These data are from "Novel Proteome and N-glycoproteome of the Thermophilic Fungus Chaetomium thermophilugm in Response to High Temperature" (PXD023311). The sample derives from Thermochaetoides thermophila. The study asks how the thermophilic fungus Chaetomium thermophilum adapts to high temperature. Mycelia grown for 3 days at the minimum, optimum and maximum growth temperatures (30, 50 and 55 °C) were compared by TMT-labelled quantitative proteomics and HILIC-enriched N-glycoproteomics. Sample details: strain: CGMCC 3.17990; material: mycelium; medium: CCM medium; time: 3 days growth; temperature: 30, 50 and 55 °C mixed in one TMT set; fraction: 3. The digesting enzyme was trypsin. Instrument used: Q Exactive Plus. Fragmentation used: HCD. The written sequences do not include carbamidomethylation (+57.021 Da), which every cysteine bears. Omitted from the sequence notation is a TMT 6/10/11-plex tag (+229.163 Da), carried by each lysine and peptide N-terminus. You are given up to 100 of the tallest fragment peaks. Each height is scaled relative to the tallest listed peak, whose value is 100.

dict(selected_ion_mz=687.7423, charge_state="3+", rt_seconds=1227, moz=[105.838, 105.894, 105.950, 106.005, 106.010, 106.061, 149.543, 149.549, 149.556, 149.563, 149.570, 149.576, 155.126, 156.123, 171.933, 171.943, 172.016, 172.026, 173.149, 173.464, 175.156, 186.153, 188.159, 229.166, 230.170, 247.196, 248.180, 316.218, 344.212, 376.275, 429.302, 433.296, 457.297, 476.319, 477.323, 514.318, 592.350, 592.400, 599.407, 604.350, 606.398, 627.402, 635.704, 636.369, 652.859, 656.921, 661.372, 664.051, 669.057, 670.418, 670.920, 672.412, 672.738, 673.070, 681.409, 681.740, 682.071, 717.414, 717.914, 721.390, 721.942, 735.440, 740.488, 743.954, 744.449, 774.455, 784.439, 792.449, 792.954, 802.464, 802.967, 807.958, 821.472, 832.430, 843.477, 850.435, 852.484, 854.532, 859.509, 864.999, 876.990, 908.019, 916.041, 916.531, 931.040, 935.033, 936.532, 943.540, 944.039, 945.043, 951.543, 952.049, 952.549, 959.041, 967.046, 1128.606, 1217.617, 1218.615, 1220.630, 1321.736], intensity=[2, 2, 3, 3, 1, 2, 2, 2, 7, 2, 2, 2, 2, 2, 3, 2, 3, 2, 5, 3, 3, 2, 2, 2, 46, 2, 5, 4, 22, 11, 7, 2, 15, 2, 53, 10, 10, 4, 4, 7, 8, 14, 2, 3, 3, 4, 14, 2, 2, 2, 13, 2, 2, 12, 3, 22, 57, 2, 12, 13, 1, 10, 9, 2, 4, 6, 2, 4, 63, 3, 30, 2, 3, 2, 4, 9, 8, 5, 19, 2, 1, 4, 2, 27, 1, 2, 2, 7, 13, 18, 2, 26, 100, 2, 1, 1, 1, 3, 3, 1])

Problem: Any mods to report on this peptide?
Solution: None to report.

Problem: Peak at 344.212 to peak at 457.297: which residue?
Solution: The step is 113.085; leucine or isoleucine (L/I) has residue mass 113.084 and matches it.

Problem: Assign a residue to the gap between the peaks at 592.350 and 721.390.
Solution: Here the gap is 129.040, a match for glutamate (E) with its residue mass of 129.043.

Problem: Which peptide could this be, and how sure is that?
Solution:
- NLGLLNKEEDTK (very strong)

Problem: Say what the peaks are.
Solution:
230.170  whole tag
316.218  a1+
344.212  b1+
376.275  y1+
429.302  a2+
457.297  b2+
477.323  y2+
514.318  b3+
592.350  y3+
599.407  a4+
604.350  y6++
606.398  b7++
627.402  b4+
652.859  y7-NH3++
661.372  y7++
670.920  b8++
681.740  parent-H2O+++
682.071  parent-NH3+++
717.914  y8++
721.390  y4+
735.440  b9++
740.488  b5+
774.455  y9++
784.439  b10-NH3++
792.954  b10++
802.967  y10++
832.430  y5-H2O+
843.477  b11++
850.435  y5+
854.532  b6+
859.509  y11++
1321.736  y7+

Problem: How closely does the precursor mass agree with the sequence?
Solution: Expected m/z 687.7435; deviation -1.7 ppm.

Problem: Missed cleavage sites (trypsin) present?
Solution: It contains 1, located after K7.

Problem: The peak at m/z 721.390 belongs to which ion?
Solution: The annotation at m/z 721.390 is y4+, which stands for the last 4 residues (EDTK), charge 1+.